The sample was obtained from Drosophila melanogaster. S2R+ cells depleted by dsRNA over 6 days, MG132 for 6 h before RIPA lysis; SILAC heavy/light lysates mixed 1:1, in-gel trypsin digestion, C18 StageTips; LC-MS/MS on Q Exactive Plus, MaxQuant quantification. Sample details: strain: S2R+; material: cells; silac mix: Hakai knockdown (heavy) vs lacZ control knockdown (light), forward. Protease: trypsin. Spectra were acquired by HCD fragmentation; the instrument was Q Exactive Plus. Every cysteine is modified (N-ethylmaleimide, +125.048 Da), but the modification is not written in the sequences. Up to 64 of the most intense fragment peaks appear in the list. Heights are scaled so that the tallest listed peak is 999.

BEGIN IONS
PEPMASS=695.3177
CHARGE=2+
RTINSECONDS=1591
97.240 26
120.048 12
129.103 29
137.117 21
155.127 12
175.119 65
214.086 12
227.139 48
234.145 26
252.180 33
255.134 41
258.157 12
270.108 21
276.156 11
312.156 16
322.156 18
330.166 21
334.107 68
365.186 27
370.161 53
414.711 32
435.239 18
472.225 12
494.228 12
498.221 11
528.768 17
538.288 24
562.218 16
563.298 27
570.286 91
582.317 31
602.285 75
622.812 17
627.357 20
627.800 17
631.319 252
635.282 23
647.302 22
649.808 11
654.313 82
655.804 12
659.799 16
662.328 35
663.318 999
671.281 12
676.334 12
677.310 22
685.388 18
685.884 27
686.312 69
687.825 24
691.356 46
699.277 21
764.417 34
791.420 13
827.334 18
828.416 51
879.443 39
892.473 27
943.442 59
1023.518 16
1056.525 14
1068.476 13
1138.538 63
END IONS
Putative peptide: ADM(ox)IDHQQLM(ox)R (almost certain, 99%)
Modified residues: oxidation on M3 and oxidation on M10
Formula: C55H92N18O20S2
Calculated monoisotopic mass: 1388.6177 Da
Species: Drosophila melanogaster
Annotation: y(1) (175.12), y(2)-CH4SO (258.16), b(3)-CH4SO (270.11), y(2) (322.16), b(3) (334.11), y(6)^2+ (414.71), y(3) (435.24), y(7)^2+ (472.23), b(5)-CH4SO (498.22), y(8)^2+ (528.77), b(5) (562.22), y(4) (563.30), y(9)-CH4SO^2+ (570.29), y(9)^2+ (602.29), y(5)-CH4SO (627.36), y(10)-CH4SO^2+ (627.80), b(6)-CH4SO (635.28), y(10)^2+ (659.80), precursor-CH4SO^2+ (663.32), a(6) (671.28), precursor-H2O^2+ (686.31), y(5) (691.36), b(6) (699.28), y(6)-CH4SO (764.42), b(7) (827.33), y(6) (828.42), y(7)-CH4SO (879.44), y(7) (943.44), y(8) (1056.53), b(9) (1068.48)